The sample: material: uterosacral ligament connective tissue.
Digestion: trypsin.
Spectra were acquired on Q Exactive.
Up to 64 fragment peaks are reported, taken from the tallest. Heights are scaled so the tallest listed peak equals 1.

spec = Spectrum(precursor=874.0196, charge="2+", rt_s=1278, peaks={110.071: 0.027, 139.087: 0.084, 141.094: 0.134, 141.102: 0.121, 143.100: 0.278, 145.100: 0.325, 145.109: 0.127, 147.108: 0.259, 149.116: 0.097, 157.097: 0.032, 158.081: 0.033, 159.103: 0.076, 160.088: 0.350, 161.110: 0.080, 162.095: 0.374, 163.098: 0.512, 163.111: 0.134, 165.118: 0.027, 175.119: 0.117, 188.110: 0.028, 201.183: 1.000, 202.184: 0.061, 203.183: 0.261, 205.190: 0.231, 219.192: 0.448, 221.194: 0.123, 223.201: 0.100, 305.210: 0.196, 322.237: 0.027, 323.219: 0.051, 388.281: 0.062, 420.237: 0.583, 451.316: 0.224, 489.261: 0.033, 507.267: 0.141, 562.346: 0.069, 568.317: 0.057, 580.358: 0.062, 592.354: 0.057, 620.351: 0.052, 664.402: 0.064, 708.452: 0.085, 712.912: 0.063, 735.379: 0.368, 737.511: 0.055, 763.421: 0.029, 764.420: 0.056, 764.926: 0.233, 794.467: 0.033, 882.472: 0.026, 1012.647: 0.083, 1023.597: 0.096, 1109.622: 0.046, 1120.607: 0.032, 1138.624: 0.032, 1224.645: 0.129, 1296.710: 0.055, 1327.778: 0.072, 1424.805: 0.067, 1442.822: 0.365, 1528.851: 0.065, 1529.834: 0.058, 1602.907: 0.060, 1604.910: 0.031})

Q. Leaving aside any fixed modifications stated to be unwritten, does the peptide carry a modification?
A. Reportable modification: yes; an iTRAQ 8-plex tag on the N-terminus, an iTRAQ 8-plex tag on K5 and an iTRAQ 8-plex tag on K7.

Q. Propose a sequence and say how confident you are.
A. [iTRAQ8plex]-DSLDK[iTRAQ8plex]EK[iTRAQ8plex], probability 0.99

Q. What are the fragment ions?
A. 305.210 [whole tag], 420.237 [b1], 451.316 [y1], 489.261 [b2-18], 507.267 [b2], 562.346 [y2-18], 580.358 [y2], 592.354 [a3], 620.351 [b3], 664.402 [y6^2], 735.379 [b4], 1012.647 [y3], 1296.710 [b6], 1327.778 [y6]

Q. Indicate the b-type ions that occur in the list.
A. b1, b2, b3, b4 and b6.